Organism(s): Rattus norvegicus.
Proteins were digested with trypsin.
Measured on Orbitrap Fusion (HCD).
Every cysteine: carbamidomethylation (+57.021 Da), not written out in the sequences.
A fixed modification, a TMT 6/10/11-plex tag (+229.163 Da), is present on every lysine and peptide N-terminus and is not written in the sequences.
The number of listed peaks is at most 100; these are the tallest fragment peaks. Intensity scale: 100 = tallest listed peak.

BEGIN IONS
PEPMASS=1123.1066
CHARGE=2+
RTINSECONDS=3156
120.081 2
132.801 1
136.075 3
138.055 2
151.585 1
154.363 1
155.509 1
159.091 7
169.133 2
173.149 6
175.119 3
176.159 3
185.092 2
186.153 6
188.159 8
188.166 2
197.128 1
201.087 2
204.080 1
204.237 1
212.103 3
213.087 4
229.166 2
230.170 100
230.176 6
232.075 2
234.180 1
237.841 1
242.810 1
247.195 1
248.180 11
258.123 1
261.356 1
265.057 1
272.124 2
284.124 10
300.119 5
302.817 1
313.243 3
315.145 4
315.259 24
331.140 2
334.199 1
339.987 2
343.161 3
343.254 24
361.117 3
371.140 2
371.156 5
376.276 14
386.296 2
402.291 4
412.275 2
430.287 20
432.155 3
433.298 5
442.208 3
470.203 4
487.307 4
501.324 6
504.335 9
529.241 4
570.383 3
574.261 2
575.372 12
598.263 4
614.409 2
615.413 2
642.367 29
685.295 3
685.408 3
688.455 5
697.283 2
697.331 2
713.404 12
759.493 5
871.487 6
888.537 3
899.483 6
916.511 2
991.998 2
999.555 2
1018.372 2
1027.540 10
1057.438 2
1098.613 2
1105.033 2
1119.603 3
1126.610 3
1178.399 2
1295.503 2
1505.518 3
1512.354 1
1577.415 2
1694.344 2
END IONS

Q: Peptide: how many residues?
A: 16 amino acid residues.

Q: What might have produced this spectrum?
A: ISPDAWQVCAEALAQK [99%]

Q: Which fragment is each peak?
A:
ion	m/z
imm W	159.091
intact tag	230.170
internal-AEA	272.124
internal-PDA	284.124
internal-SPD	300.119
a1	315.259
b1	343.254
internal-CAE	361.117
internal-SPDA	371.156
y1	376.276
a2	402.291
b2-H2O	412.275
b2	430.287
internal-CAEA	432.155
internal-PDAW	470.203
y2-NH3	487.307
y2	504.335
y3	575.372
internal-PDAWQ	598.263
b4	642.367
a5	685.408
y4	688.455
internal-PDAWQV	697.331
b5	713.404
y5	759.493
a6	871.487
y6	888.537
b6	899.483
b7	1027.540
a8	1098.613
y8	1119.603
b8	1126.610

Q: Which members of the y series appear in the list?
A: y1, y2, y3, y4, y5, y6 and y8.

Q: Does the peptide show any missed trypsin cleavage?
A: No, none.